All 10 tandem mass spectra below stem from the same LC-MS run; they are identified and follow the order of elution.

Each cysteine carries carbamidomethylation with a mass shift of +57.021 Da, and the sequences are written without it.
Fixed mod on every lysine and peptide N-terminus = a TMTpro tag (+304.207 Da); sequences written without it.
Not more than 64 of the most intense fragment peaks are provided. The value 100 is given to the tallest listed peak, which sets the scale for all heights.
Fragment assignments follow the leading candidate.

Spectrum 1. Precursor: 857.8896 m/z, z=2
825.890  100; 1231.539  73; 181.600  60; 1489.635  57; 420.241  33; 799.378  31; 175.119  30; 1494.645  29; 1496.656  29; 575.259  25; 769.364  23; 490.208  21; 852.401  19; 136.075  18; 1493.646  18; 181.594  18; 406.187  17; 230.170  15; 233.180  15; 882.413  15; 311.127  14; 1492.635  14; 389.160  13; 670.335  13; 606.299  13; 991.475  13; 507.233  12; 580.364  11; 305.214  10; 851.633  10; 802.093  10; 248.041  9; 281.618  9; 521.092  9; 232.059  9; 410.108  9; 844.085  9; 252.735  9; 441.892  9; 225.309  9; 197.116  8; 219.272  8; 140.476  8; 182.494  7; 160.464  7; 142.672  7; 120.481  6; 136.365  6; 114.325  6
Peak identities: {"y1 +R": 175.119, "y3 +CA": 406.187, "y4 +T": 507.233, "y5 +V": 606.299, "y6 +Y": 769.364, "b1 +D": 420.241, "b3 +YS": 670.335, "b4 +E": 799.378, "y3-NH3": 389.160, "y4-NH3": 490.208, "y7-CH4SO": 852.401, "y10-CH4SO": 1231.539, "b5-CH4SO": 882.413, "parent-CH4SO^2": 825.890, "Y immonium": 136.075, "tag ion": 305.214}
Peptide: DYSEM[+15.9949]YVTCAR (99%)

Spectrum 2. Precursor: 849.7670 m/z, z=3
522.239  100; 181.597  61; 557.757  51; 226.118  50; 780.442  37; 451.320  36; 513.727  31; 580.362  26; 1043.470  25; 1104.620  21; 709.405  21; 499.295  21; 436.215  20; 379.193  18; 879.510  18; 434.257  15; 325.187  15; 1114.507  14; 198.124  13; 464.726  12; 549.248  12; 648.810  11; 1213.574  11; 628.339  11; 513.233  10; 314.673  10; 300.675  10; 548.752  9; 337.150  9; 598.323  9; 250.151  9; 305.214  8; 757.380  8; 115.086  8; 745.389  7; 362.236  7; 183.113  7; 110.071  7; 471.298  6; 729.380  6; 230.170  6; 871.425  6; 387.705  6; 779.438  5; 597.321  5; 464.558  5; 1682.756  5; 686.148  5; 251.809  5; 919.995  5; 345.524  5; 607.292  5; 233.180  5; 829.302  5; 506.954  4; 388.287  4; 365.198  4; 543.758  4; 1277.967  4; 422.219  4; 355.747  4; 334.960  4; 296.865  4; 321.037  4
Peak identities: {"y1 +K": 451.320, "y2 +E": 580.362, "y3 +E": 709.405, "y4 +A": 780.442, "y5 +V": 879.510, "y7 +PQ": 1104.620, "b1 +G": 362.236, "b2 +H": 499.295, "b2^2": 250.151, "b3 +E": 628.339, "b3^2": 314.673, "b4 +E": 757.380, "b4^2": 379.193, "b5 +N": 871.425, "b5^2": 436.215, "b6^2 +G": 464.726, "b7 +D": 1043.470, "b7^2": 522.239, "b8 +A": 1114.507, "b8^2": 557.757, "b9 +V": 1213.574, "b9^2": 607.292, "b7-H2O^2": 513.233, "b7-NH3^2": 513.727, "b8-H2O^2": 548.752, "b8-NH3^2": 549.248, "b10-H2O^2": 648.810, "a2": 471.298, "a4": 729.380, "internal PQ-CO": 198.124, "internal PQ": 226.118, "internal PQV": 325.187, "H immonium": 110.071, "tag ion": 305.214}
Peptide: GHEENGDAVTEPQVAEEK (99%)

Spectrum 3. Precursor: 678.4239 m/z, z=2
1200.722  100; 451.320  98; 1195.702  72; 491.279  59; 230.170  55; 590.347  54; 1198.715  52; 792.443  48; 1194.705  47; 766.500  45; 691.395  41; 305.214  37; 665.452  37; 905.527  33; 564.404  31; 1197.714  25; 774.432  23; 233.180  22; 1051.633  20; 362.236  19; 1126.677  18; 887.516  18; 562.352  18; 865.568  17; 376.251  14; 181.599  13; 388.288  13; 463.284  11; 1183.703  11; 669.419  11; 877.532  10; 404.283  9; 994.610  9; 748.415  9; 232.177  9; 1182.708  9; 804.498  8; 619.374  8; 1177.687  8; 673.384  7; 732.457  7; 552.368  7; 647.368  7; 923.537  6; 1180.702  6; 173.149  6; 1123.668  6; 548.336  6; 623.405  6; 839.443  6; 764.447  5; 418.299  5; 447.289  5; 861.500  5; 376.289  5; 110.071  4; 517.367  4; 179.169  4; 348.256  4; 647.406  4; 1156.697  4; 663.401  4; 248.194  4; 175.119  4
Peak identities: {"y1 +K": 451.320, "y2 +L": 564.404, "y3 +T": 665.452, "y4 +T": 766.500, "y5 +V": 865.568, "y6 +E": 994.610, "b1 +G": 362.236, "b2 +E": 491.279, "b3 +V": 590.347, "b4 +T": 691.395, "b5 +T": 792.443, "b6 +L": 905.527, "b4-H2O": 673.384, "b5-H2O": 774.432, "b6-H2O": 887.516, "a2": 463.284, "a3": 562.352, "a4": 663.401, "a5": 764.447, "a6": 877.532, "parent-H2O^2": 669.419, "tag ion": 305.214}
Peptide: GEVTTLK (99%)

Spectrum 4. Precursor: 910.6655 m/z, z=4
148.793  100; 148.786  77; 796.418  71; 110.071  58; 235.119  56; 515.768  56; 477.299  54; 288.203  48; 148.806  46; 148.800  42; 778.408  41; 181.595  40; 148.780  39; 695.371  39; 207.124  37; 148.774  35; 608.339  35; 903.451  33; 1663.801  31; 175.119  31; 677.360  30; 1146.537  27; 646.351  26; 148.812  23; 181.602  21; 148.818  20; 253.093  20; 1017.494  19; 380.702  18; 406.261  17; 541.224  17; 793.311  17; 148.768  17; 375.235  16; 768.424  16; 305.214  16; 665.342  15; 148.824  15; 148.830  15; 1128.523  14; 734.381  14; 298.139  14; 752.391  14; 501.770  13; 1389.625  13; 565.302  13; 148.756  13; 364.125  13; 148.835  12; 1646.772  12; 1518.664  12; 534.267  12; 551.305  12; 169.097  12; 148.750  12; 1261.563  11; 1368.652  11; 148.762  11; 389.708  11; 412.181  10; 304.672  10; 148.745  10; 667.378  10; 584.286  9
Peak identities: {"y1 +R": 175.119, "y2 +L": 288.203, "y6": 646.351, "y9 +GAE": 903.451, "y10 +N": 1017.494, "y11 +E": 1146.537, "y12 +D": 1261.563, "y13 +Q": 1389.625, "y14 +E": 1518.664, "b1 +T": 406.261, "b2 +A": 477.299, "b3 +M": 608.339, "b4 +S": 695.371, "b5 +T": 796.418, "b7^2 +PH": 515.768, "b8^2 +V": 565.302, "b10^2 +AE": 665.342, "y11-H2O": 1128.523, "b4-H2O": 677.360, "b5-H2O": 778.408, "a4": 667.378, "a5": 768.424, "internal PA": 169.097, "internal PH-CO": 207.124, "internal PH": 235.119, "internal HD": 253.093, "internal AEP": 298.139, "internal PAEN": 412.181, "internal PHVAE": 534.267, "internal PAENE": 541.224, "H immonium": 110.071, "tag ion": 305.214}
Peptide: TAMSTPHVAEPAENEHDEQDENGAEASAELR (99%)

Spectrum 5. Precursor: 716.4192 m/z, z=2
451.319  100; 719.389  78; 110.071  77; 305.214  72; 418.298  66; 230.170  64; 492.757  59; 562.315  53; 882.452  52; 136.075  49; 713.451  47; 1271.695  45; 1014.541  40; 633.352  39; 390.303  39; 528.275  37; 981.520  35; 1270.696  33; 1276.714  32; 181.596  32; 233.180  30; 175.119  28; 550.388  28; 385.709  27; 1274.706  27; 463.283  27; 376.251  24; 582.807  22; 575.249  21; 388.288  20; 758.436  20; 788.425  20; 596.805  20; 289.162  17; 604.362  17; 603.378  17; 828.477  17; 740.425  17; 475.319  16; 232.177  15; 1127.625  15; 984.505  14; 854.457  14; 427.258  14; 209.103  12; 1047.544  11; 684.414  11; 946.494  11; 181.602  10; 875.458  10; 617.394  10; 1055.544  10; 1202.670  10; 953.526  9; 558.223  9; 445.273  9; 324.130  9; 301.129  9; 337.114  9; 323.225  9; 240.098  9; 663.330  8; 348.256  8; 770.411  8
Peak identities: {"y1 +K": 451.319, "y2 +V": 550.388, "y3 +Y": 713.451, "y4 +D": 828.477, "y6 +GE": 1014.541, "b1 +I": 418.298, "b2 +G": 475.319, "b3 +E": 604.362, "b4 +D": 719.389, "b5 +Y": 882.452, "b6 +V": 981.520, "a1": 390.303, "a5": 854.457, "a6": 953.526, "Y immonium": 136.075, "tag ion": 305.214}
Peptide: IGEDYVK (99%)

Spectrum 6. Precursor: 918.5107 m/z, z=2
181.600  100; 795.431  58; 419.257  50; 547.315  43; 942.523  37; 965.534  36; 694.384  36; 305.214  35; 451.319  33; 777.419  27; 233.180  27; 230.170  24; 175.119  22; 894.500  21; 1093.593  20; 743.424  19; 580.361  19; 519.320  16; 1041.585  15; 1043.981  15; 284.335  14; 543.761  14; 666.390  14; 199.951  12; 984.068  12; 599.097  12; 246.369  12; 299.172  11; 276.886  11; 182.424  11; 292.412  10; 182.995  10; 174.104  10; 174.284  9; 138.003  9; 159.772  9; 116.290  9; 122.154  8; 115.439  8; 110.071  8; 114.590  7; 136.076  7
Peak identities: {"y1 +K": 451.319, "y2 +E": 580.361, "y3 +Y": 743.424, "y5 +AQ": 942.523, "y6 +V": 1041.585, "b1 +N": 419.257, "b2 +Q": 547.315, "b3 +F": 694.384, "b4 +T": 795.431, "b5 +V": 894.500, "b6 +A": 965.534, "b7 +Q": 1093.593, "b4-H2O": 777.419, "a2": 519.320, "a3": 666.390, "internal VAQ": 299.172, "Y immonium": 136.076, "tag ion": 305.214}
Peptide: NQFTVAQYEK (99%)

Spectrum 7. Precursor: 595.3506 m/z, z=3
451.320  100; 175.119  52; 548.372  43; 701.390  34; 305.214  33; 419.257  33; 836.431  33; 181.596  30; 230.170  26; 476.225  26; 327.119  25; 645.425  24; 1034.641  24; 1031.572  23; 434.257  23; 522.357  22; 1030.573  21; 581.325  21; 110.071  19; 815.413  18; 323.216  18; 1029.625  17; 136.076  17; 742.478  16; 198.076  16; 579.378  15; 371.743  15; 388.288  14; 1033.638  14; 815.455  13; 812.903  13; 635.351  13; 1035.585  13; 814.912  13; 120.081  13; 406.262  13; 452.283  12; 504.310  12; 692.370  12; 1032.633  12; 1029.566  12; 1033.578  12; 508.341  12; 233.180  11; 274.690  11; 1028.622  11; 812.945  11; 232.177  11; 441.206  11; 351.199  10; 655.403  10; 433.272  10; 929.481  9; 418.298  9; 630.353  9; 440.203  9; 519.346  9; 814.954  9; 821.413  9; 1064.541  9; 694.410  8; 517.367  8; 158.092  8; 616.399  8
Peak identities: {"y1 +K": 451.320, "y2 +P": 548.372, "y2^2": 274.690, "y3 +P": 645.425, "y3^2": 323.216, "y4 +P": 742.478, "y4^2": 371.743, "b1 +N": 419.257, "b3 +PN": 630.353, "b4 +A": 701.390, "b6 +PM": 929.481, "tag ion": 305.214}
Peptide: NPNAPMLPPPK (99%)

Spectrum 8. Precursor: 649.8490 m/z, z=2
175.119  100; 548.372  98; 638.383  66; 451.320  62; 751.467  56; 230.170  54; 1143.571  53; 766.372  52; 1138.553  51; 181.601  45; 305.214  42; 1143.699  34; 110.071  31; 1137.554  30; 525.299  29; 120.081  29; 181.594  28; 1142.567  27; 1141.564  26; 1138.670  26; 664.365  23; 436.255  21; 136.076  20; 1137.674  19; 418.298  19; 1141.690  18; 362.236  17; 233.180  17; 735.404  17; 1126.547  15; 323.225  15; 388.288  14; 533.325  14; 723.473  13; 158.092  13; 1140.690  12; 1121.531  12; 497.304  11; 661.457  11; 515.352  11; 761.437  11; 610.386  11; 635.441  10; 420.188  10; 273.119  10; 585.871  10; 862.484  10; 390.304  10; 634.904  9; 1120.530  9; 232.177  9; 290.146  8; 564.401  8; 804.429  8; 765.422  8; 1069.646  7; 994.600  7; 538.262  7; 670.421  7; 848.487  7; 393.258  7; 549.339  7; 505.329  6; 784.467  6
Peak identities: {"y1 +R": 175.119, "y2 +D": 290.146, "y4 +TF": 538.262, "y6 +DL": 766.372, "b1 +I": 418.298, "b2 +D": 533.325, "b4 +DL": 761.437, "b5 +T": 862.484, "y1-NH3": 158.092, "y2-NH3": 273.119, "y3-NH3": 420.188, "a1": 390.304, "a2": 505.329, "F immonium": 120.081, "tag ion": 305.214}
Peptide: IDDLTFDR (99%)

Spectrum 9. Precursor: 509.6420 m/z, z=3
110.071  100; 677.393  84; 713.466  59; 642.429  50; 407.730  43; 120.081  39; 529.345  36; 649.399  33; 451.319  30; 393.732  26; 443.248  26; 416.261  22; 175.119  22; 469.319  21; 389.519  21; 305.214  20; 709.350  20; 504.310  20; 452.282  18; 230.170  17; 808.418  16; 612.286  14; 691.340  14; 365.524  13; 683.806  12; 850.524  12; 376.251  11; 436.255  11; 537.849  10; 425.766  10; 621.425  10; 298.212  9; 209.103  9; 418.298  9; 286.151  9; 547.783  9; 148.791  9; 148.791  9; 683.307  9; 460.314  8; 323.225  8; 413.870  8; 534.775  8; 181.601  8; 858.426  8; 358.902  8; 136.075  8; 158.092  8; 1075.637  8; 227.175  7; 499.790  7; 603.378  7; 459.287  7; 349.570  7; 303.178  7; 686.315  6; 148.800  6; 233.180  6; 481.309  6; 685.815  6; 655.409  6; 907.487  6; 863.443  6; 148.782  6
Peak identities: {"y1 +R": 175.119, "y3 +AG": 303.178, "y4 +I": 416.261, "y5 +I": 529.345, "y6 +L": 642.429, "y7 +A": 713.466, "y8 +H": 850.524, "y8^2": 425.766, "y11 +GPA": 1075.637, "b1 +F": 452.282, "b4 +GPA": 677.393, "b5^2 +H": 407.730, "b6^2 +A": 443.248, "b7^2 +L": 499.790, "y1-NH3": 158.092, "y3-NH3": 286.151, "a2": 481.309, "a4": 649.399, "internal AH": 209.103, "internal LI": 227.175, "internal ALI": 298.212, "H immonium": 110.071, "F immonium": 120.081, "tag ion": 305.214}
Peptide: FGPAHALIIAGR (99%)

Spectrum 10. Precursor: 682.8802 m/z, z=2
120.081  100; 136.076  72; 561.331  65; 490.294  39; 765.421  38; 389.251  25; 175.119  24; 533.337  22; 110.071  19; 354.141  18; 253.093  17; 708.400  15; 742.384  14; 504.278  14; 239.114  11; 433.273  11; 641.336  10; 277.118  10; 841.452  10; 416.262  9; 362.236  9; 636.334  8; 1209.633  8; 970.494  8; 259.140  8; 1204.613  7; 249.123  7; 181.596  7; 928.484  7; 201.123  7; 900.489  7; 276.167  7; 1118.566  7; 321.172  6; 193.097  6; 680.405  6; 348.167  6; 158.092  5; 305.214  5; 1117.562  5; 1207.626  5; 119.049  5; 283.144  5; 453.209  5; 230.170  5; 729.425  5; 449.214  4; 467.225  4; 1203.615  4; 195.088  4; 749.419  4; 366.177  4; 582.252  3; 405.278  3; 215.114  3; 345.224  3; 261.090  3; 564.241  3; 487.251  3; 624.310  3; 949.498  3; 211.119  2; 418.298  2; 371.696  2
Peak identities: {"y1 +R": 175.119, "y3 +LG": 345.224, "y4 +A": 416.262, "y7 +IAE": 729.425, "b3 +AME": 636.334, "b4 +I": 749.419, "b6 +AE": 949.498, "y1-NH3": 158.092, "y2-NH3": 215.114, "tag ion": 305.214}
Peptide: AMEIAEALGR (90%)

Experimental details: Species of origin: Mus musculus. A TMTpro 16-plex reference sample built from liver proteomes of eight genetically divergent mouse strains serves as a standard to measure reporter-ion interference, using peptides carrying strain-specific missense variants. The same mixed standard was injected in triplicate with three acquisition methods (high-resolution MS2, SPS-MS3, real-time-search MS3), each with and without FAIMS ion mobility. Sample conditions: material: liver; mixed channels: liver from 8 mouse strains (129S1/SvImJ, A/J, C57BL/6J, CAST/EiJ, NOD/ShiLtJ, NZO/HlLtJ, PWK/PhJ, WSB/EiJ). Proteins were cut into peptides with trypsin. Instrument = Orbitrap Eclipse; fragmentation = HCD.